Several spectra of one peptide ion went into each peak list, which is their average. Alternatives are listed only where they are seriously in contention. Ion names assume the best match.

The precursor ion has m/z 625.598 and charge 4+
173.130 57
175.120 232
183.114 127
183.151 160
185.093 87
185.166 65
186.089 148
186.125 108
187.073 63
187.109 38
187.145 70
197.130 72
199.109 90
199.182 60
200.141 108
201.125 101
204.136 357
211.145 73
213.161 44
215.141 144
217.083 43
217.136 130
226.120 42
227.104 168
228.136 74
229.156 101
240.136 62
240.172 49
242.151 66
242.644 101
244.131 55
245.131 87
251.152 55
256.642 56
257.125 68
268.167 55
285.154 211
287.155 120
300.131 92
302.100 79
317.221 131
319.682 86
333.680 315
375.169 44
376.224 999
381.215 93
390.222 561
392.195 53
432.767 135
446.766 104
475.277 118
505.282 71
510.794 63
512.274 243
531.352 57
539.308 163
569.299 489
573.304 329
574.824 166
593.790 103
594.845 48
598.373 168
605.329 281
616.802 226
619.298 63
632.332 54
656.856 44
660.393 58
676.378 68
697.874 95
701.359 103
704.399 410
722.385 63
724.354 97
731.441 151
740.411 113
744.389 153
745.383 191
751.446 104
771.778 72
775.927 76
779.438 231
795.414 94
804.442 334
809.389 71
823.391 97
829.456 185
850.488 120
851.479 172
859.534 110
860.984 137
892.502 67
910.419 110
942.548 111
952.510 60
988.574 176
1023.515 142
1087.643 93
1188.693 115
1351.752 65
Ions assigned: {"y2": 204.136, "y3": 317.221, "y5": 531.352, "y6": 660.393, "y7": 731.441, "y8": 859.534, "y9": 988.574, "y10": 1087.643, "y11": 1188.693, "y11++": 594.845, "y12": 1351.752, "y12++": 676.378, "y14++": 740.411, "y15++": 775.927, "y16++": 804.442, "y17++": 860.984, "b4": 512.274, "b4++": 256.642, "b5": 569.299, "b5++": 285.154, "b6++": 333.680, "b7": 779.438, "b7++": 390.222, "b8++": 446.766, "b9++": 475.277, "b10++": 510.794, "b11++": 539.308, "b12++": 574.824, "y2-H2O": 186.125, "y2-NH3": 187.109, "b7-H2O++": 381.215, "b14-H2O++": 697.874, "a7": 751.446, "int GAG": 186.089, "int IGA": 242.151, "int GAGA": 257.125, "int GPI": 268.167}
Assignment: ARFHGPIIGAGAYTVEKAETLIGK
Confidence in the match: 0.99
Competing matches: none
Chemical formula: C114H183N31O32; Matched intensity: 42%; Bond coverage: 18 of 23; Protein match: N-ethylmaleimide reductase (nemA, P77258); Protein's organism: Escherichia coli; Stretches of unproven order: A1-H4, T20-L21, G23-K24

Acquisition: The sample analysed here came from Escherichia coli. Which fragmentation method? HCD.